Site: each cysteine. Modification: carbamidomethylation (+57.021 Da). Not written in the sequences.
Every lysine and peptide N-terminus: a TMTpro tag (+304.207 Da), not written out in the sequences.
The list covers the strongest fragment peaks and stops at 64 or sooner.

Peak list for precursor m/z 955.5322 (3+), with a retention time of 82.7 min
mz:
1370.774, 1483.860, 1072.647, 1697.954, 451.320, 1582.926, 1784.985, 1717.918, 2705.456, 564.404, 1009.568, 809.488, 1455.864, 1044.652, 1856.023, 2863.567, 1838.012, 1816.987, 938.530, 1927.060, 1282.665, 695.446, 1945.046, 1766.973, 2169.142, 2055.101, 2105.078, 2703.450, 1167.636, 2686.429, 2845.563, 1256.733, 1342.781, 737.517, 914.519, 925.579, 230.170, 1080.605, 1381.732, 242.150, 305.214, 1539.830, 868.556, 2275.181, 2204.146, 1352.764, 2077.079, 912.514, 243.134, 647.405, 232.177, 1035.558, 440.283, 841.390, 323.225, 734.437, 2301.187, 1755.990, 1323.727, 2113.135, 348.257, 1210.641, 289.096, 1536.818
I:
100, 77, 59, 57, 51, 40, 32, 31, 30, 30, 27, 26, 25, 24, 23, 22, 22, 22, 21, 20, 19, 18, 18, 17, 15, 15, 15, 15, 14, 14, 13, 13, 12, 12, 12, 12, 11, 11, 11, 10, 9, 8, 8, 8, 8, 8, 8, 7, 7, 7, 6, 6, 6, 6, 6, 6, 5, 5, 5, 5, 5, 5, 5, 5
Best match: KMGFPSNIVDSAAENMIK (near certain, 99%)
Mods: only the fixed ones
Elemental formula: C108[13C]21H213N25[15N]6O36S2
Theoretical neutral mass: 2863.5758 Da
Mass error: -0.3 ppm
Share of listed intensity explained: 69%
Bonds covered: 16 of 17
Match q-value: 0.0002
Order not shown by the fragments: P5-S6
Marked peaks:
1370.774,b7
1483.860,b8
1072.647,b4
1697.954,b10
451.320,y1
1582.926,b9
1784.985,b11
564.404,y2
1009.568,y6
809.488,y4
1455.864,a8
1044.652,a4
1856.023,b12
1838.012,b12-18
938.530,y5
1927.060,b13
1282.665,y9
695.446,y3
1766.973,b11-18
1167.636,y8
1256.733,b6
1342.781,a7
737.517,b1
925.579,b3
1080.605,y7
1381.732,y10
305.214,intact tag
868.556,b2
1352.764,b7-18
2301.187,b16

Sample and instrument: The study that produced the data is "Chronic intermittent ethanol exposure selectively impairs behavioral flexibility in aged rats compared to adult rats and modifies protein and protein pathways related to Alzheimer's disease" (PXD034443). Derived from Rattus norvegicus. Experimental condition: material: hippocampus; time: aged (70 weeks old at start); tmt mix: ethanol gavage and water gavage rats; fraction: 14. The digestion used trypsin. Measurements were performed with Q Exactive HF as the instrument.